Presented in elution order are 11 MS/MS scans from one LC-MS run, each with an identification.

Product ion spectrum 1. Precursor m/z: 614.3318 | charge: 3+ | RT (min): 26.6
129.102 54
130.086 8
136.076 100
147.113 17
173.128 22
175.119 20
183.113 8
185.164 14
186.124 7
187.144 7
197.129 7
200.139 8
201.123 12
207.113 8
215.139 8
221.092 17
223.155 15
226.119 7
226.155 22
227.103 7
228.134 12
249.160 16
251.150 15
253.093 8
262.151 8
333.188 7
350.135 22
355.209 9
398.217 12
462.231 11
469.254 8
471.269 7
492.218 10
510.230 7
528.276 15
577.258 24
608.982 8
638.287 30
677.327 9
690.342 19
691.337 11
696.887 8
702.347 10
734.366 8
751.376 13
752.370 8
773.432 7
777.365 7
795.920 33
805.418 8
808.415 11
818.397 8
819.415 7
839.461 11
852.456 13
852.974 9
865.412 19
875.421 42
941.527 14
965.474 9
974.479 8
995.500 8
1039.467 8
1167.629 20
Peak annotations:
147.113 y1
773.432 y7
941.527 y9
471.269 y9²⁺
1167.629 y11
696.887 y13²⁺
839.461 y16²⁺
221.092 b2
350.135 b3
129.102 y1-H2O
130.086 y1-NH3
136.076 immonium Y
Match: YGEVPKPEPAEGEVLVK - fairly confident
Probable co-eluting peptide: DHASVQLNVGQIDETGR [z=3] - y1 175.119, b2 253.093, y3 333.188, y4 462.231, b5 510.230, y5 577.258, b6 638.287, y6 690.342, b7 751.376, y7 818.397, b8 865.412, y8 875.421

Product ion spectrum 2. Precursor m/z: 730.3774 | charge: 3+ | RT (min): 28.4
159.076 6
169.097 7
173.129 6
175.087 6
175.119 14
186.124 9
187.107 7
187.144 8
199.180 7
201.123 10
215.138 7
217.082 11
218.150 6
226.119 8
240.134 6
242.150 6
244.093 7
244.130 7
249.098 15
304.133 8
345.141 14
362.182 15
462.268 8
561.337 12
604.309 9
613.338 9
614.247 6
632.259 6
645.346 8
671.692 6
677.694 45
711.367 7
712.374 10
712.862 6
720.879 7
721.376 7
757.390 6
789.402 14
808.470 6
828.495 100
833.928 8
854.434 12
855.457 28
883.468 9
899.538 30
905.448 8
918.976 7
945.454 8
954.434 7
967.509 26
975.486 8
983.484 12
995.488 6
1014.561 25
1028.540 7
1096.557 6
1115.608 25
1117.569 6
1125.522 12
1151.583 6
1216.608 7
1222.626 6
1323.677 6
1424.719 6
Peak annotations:
1151.583 y9
1222.626 y10
1323.677 y11
1424.719 y12
712.862 y12²⁺
833.928 y14²⁺
883.468 y15²⁺
918.976 y16²⁺
677.694 y18³⁺
159.076 b2
967.509 b10
Match: TGPPAVELTTADEVKEFKEK - fairly confident
Probable co-eluting peptide: TDQTDAPGIVSSLR [z=2] - y1 175.119, b2 217.082, b3 345.141, y4 462.268, y5 561.337, y8 828.495, y10 1014.561, y11 1115.608

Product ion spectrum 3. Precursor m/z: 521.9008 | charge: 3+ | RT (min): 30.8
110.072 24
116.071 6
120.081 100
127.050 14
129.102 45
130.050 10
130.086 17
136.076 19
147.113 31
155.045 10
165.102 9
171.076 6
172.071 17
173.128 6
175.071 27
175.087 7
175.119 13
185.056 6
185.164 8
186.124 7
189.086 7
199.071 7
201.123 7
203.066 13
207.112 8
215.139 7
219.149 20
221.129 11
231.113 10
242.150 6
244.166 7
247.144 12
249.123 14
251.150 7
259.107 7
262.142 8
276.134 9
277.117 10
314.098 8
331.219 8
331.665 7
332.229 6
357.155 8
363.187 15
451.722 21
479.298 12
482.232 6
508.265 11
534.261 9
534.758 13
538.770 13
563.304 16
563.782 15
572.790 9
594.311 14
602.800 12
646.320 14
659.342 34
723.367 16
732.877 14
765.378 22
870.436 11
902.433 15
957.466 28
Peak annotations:
147.113 y1
332.229 y3
479.298 y4
723.367 y6
870.436 y7
957.466 y8
203.066 b2
129.102 y1-H2O
130.086 y1-NH3
534.261 y9-H2O²⁺
534.758 y9-NH3²⁺
185.056 b2-H2O
314.098 b3-H2O
175.071 a2
120.081 immonium F
Match: DSEFQSFEDFGKK - fairly confident

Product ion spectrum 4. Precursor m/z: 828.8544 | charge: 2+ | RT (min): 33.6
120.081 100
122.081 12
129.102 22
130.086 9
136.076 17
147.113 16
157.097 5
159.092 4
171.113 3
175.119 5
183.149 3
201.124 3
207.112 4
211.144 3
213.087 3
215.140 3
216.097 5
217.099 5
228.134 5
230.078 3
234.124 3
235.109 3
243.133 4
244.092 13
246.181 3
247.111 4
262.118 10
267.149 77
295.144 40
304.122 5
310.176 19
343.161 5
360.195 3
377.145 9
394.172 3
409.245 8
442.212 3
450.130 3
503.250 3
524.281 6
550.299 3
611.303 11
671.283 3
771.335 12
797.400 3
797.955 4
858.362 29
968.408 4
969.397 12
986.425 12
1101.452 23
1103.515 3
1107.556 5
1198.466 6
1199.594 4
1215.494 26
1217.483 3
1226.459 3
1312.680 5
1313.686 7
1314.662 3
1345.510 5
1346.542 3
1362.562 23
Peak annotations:
147.113 y1
310.176 y2
409.245 y3
611.303 y5
771.335 y6
858.362 y7
986.425 y8
1101.452 y9
1215.494 y10
1362.562 y11
295.144 b2
442.212 b3
671.283 b5
129.102 y1-H2O
130.086 y1-NH3
968.408 y8-H2O
969.397 y8-NH3
1198.466 y10-NH3
267.149 a2
216.097 QS internal
230.078 ND internal
234.124 FN-CO internal
244.092 DQ internal
262.118 FN internal
377.145 FND internal
450.130 SC[+57.0215]SD internal
120.081 immonium F
136.076 immonium Y
Match: FFFNDQSC[+57.0215]SDVYK - confident

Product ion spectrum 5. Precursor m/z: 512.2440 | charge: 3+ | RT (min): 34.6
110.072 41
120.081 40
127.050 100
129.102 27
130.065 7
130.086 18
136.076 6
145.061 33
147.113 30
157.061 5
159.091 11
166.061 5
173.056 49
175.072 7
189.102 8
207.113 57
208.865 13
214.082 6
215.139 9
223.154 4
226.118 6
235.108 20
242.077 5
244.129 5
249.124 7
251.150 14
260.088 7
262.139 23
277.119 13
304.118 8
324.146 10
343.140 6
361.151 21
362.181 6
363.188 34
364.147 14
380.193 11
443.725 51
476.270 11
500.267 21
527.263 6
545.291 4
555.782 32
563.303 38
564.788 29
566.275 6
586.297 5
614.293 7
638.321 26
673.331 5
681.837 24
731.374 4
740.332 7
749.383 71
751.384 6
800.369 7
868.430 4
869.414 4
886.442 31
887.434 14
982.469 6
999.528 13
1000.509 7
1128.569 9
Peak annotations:
147.113 y1
262.139 y2
363.188 y3
476.270 y4
563.303 y5
749.383 y6
886.442 y7
443.725 y7²⁺
999.528 y8
500.267 y8²⁺
1128.569 y9
564.788 y9²⁺
638.321 y10²⁺
681.837 y11²⁺
173.056 b2
260.088 b3
129.102 y1-H2O
130.086 y1-NH3
244.129 y2-H2O
545.291 y5-H2O
731.374 y6-H2O
868.430 y7-H2O
869.414 y7-NH3
555.782 y9-H2O²⁺
673.331 y11-NH3²⁺
242.077 b3-H2O
145.061 a2
207.113 SF-CO internal
215.139 IT internal
223.154 LH-CO internal
235.108 SF internal
249.124 FE-CO internal
251.150 LH internal
277.119 FE internal
324.146 HW internal
362.181 ELH-H2O internal
380.193 ELH internal
527.263 FELH internal
566.275 ELHW internal
110.072 immonium H
120.081 immonium F
159.091 immonium W
Match: GDSFELHWSITDK - confident

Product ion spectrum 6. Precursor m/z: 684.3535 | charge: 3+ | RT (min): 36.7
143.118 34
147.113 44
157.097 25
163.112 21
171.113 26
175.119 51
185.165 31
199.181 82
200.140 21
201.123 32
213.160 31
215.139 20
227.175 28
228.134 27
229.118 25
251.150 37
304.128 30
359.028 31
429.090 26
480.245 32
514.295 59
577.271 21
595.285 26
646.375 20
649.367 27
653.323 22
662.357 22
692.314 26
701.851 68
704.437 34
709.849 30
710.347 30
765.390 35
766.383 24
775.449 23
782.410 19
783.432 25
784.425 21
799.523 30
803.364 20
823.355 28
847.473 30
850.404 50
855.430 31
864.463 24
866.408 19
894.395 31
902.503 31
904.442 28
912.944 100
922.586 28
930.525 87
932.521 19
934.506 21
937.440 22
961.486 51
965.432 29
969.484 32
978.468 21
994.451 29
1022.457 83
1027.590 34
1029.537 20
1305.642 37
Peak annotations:
147.113 y1
480.245 y4
1305.642 y12
653.323 y12²⁺
855.430 y15²⁺
912.944 y16²⁺
969.484 y17²⁺
227.175 b2
1029.537 b9
199.181 a2
Match: LLDTFRPADVSNIEFGEK - fairly confident

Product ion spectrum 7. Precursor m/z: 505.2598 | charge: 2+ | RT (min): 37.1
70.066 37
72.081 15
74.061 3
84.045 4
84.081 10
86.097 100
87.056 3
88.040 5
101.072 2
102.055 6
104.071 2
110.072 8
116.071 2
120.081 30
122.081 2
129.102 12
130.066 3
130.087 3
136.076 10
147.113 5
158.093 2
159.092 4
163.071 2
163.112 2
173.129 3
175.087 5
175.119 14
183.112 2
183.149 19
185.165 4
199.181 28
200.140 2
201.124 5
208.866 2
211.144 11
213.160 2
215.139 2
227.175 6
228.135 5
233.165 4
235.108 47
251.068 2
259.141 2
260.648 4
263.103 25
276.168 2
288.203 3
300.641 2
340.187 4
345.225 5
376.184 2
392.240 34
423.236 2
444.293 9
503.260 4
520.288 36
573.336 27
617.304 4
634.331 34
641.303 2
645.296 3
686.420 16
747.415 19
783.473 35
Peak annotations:
175.119 y1
276.168 y2
423.236 y3
520.288 y4
260.648 y4²⁺
634.331 y5
747.415 y6
263.103 b2
376.184 b3
158.093 y1-NH3
259.141 y2-NH3
503.260 y4-NH3
617.304 y5-NH3
88.040 a1
235.108 a2
200.140 IN-CO internal
228.135 IN internal
70.066 immonium P
74.061 immonium T
86.097 immonium L/I
87.056 immonium N
120.081 immonium F
Match: DFINPFTR - confident

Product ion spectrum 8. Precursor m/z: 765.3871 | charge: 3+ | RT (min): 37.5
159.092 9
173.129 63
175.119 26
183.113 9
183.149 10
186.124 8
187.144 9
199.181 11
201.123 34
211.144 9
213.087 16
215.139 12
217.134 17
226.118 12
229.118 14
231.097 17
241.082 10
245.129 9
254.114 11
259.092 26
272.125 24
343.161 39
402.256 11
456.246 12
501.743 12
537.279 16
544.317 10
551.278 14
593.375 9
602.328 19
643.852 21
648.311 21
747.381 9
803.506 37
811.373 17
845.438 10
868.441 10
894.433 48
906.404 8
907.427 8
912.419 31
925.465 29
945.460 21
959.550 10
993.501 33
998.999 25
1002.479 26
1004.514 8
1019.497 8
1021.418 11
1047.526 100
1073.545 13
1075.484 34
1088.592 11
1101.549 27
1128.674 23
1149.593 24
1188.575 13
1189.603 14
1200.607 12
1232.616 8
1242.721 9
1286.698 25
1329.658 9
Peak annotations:
175.119 y1
602.328 y5
894.433 y7
993.501 y8
1149.593 y10
868.441 y15²⁺
925.465 y16²⁺
998.999 y17²⁺
1047.526 y18²⁺
201.123 b2
747.381 y6-H2O
183.113 b2-H2O
173.129 a2
272.125 DGV internal
Match: TVPFNARPFDGVVEYNALER - fairly confident

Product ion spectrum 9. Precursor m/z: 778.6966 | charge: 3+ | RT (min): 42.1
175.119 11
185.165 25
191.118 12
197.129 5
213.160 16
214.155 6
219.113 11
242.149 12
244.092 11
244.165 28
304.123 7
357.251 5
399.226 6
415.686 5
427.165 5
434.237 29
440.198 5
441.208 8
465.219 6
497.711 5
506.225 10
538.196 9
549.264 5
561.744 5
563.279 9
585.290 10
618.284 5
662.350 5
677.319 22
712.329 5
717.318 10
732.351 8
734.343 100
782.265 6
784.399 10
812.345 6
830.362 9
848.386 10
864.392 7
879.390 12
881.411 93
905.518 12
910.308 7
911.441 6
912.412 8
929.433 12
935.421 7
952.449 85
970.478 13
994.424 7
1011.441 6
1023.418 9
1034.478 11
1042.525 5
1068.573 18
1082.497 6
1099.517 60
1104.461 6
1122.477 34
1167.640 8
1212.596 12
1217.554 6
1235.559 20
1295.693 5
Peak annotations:
175.119 y1
434.237 y4
563.279 y5
677.319 y6
734.343 y7
881.411 y8
441.208 y8²⁺
952.449 y9
1099.517 y10
1212.596 y11
213.160 b2
399.226 b4
585.290 b6
732.351 b7
879.390 b8
994.424 b9
1122.477 b10
1235.559 b11
717.318 y7-NH3
864.392 y8-NH3
935.421 y9-NH3
1082.497 y10-NH3
1104.461 b10-H2O
1217.554 b11-H2O
185.165 a2
191.118 FA-CO internal
214.155 QL-CO internal
219.113 FA internal
242.149 QL internal
244.092 DQ internal
538.196 FM[+15.9949]DQ internal
Match: LVGEGEFM[+15.9949]DQLFAFGNEGTTR - confident

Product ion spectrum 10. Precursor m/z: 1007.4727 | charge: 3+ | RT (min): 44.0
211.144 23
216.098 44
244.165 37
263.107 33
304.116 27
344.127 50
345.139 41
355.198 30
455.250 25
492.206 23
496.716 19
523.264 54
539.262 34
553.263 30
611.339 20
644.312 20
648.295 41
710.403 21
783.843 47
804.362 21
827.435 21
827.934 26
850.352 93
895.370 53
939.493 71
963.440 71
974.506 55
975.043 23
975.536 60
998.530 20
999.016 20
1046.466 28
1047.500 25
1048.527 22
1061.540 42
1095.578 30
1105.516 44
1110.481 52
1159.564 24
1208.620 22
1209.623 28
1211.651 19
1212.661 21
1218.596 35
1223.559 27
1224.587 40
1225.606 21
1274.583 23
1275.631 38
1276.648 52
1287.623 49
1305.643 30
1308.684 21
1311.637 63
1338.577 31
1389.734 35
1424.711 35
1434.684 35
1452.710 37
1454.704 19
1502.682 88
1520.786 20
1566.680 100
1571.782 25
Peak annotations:
1209.623 y10
523.264 b5
895.370 b8
496.716 b9²⁺
1105.516 b10
553.263 b10²⁺
1218.596 b11
1305.643 b12
1452.710 b13
1287.623 b12-H2O
644.312 b12-H2O²⁺
1434.684 b13-H2O
1424.711 a13
Match: ASVHQPDC[+57.0215]PLLSFPM[+15.9949]DIM[+15.9949]ISDTEKTR - fairly confident

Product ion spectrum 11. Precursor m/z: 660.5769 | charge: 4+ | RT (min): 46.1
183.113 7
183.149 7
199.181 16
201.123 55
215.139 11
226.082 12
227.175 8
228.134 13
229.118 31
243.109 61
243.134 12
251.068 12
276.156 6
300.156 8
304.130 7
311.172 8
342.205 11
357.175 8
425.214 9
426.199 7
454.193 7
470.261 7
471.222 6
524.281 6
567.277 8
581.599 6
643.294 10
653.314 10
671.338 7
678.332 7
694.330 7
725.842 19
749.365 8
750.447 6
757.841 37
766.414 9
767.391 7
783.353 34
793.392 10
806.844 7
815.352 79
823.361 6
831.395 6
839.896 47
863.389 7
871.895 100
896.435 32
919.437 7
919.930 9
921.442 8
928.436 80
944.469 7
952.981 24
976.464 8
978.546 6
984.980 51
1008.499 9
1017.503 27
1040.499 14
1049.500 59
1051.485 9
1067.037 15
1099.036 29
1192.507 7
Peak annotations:
276.156 y2
426.199 y7²⁺
815.352 y13²⁺
871.895 y14²⁺
581.599 y14³⁺
928.436 y15²⁺
984.980 y16²⁺
1049.500 y17²⁺
1099.036 y18²⁺
201.123 b2
671.338 b7
783.353 y13-CH4SO²⁺
806.844 y13-NH3²⁺
839.896 y14-CH4SO²⁺
863.389 y14-NH3²⁺
896.435 y15-CH4SO²⁺
919.437 y15-H2O²⁺
919.930 y15-NH3²⁺
952.981 y16-CH4SO²⁺
976.464 y16-NH3²⁺
1017.503 y17-CH4SO²⁺
1040.499 y17-H2O²⁺
1067.037 y18-CH4SO²⁺
183.113 b2-H2O
425.214 b5-H2O
524.281 b6-H2O
766.414 b8-H2O
767.391 b8-NH3
199.181 LL-CO internal
215.139 EL-CO internal
227.175 LL internal
228.134 LN internal
229.118 VE internal
243.109 NGA internal
243.134 EL internal
300.156 AVE internal
342.205 VEL internal
357.175 GAVE internal
Match: SLNGAVELLLGC[+57.0215]FREEDGQM[+15.9949]KEK - fairly confident

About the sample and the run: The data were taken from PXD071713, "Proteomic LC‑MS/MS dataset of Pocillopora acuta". Organism(s): Pocillopora acuta. The sample: material: whole larvae (pool of 10); time: stage 4 settler. Digestion enzyme: trypsin. Precursors were fragmented using HCD; instrument: Q Exactive HF.